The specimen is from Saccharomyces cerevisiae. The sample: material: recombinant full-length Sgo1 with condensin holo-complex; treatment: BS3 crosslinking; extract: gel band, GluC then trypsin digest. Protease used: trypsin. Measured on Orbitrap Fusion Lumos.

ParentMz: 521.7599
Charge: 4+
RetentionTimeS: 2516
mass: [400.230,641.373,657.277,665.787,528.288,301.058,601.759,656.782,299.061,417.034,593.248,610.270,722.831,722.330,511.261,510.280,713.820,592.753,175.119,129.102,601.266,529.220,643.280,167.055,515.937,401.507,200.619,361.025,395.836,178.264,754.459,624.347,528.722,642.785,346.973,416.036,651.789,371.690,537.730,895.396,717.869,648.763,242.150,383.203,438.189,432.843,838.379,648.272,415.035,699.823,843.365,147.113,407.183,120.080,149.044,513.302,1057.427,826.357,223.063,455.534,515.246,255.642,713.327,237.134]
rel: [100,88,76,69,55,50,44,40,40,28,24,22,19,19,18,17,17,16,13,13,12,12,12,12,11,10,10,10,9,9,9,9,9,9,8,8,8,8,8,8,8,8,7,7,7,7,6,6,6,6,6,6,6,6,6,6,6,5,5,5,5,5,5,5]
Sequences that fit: {"QHQHQHYDQQILQPQR": "90%"}
Formula: C89H134N32O27 | Theoretical neutral mass: 2083.0096 Da | Mass error: +0.4 ppm | Share of listed intensity explained: 64% | Cleavages seen: 7 of 15 | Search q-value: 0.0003 | Protein match: Ubiquitin carboxyl-terminal hydrolase 7 (UBP7, P40453) | Species: Saccharomyces cerevisiae | Neutral mass: 2083.010 Da
Interpreted peaks: 400.230 y3, 641.373 y5, 657.277 b10-17^2, 665.787 b10^2, 528.288 y4, 601.759 b9^2, 656.782 b10-18^2, 593.248 b9-17^2, 722.831 b11^2 M+1, 722.330 b11^2, 511.261 y4-17, 510.280 y4-18, 713.820 b11-17^2, 592.753 b9-18^2, 175.119 y1, 529.220 b8-17^2, 401.507 b9^3, 200.619 y3^2, 754.459 y6, 624.347 y5-17, 528.722 b8-18^2, 537.730 b8^2, 242.150 internal-QI, 383.203 y3-17, 1057.427 b8-17, 713.327 b11-18^2